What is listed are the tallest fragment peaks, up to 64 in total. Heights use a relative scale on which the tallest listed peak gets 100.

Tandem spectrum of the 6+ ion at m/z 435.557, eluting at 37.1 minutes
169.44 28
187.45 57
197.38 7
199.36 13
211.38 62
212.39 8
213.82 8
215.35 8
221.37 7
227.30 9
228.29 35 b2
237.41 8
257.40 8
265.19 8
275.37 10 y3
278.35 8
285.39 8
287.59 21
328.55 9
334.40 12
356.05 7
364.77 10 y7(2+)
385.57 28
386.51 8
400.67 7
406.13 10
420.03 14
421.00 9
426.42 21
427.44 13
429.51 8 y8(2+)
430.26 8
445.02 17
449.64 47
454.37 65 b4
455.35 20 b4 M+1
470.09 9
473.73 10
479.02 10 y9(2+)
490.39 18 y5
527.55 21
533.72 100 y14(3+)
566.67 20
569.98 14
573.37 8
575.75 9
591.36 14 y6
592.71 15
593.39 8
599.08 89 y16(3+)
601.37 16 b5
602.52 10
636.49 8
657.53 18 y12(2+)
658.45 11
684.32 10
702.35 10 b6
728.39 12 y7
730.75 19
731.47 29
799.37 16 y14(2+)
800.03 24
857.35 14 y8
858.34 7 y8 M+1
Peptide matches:
1. ARPEFTLPVHFYGHVEHTSQGAK - 99%
PTMs: none
Monoisotopic mass: 2607.2983 Da
Matched intensity: 40%
Bonds covered: 13 of 22
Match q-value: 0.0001
Taxon: Homo sapiens
Neutral mass: 2607.298 Da

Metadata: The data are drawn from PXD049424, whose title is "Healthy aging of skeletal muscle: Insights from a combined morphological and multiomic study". Sample organism: Homo sapiens. Cryosections lysed in SDS buffer with sonication, reduced (TCEP), alkylated (IAA), S-Trap trypsin digestion; nano-LC C18 120 min gradient, DIA acquisition on Orbitrap with iRT standards; MaxQuant library-based LFQ. Recorded for this sample: material: skeletal muscle biopsy; clinical group: healthy (no neuromuscular disorder); extract: whole tissue protein lysate, tryptic digest. Enzymatic digestion was performed using trypsin. Note that the data were acquired on Orbitrap Fusion Lumos with HCD fragmentation. Fragment tolerance: 0.5 m/z.